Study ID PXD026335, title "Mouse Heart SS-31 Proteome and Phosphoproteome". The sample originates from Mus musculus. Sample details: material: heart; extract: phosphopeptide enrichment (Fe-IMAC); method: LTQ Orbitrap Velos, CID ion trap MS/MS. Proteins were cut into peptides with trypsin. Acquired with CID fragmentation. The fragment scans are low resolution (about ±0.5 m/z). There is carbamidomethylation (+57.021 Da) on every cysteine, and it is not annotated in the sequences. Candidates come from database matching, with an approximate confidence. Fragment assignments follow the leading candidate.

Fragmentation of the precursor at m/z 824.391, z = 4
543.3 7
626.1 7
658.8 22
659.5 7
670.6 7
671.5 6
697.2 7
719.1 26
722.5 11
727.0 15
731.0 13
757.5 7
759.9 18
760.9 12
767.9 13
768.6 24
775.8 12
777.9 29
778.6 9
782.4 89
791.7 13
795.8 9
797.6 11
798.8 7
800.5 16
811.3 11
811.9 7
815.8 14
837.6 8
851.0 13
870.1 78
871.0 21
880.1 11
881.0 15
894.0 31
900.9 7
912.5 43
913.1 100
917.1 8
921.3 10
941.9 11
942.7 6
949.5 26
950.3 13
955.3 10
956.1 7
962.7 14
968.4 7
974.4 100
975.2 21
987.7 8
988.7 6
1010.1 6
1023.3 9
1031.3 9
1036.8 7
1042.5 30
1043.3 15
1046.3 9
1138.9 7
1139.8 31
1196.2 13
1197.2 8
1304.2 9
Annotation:
y12(2+): 719.1
y17(2+): 987.7
y17(3+): 658.8
y18(3+): 697.2
y20(2+): 1138.9
y20(3+): 759.9
y21(3+): 797.6
y22(3+): 851.0
y23(2+): 1304.2
y23(3+): 870.1
y25(3+): 912.5
y26(3+): 955.3
y27(3+): 974.4
y28(3+): 1023.3
b6-17: 543.3
b17-18(2+): 795.8
Best match: GIGFGQGAGCLSTDTGEHLGLQFQQS[Phospho]PKPAR (prob. 45%) / GIGFGQGAGCLSTDT[Phospho]GEHLGLQFQQSPKPAR (prob. 10%) / GIGFGQGAGCLS[Phospho]TDTGEHLGLQFQQSPKPAR (prob. 10%) / GIGFGQGAGCLST[Phospho]DTGEHLGLQFQQSPKPAR (prob. 5%)
The fragments leave the site open.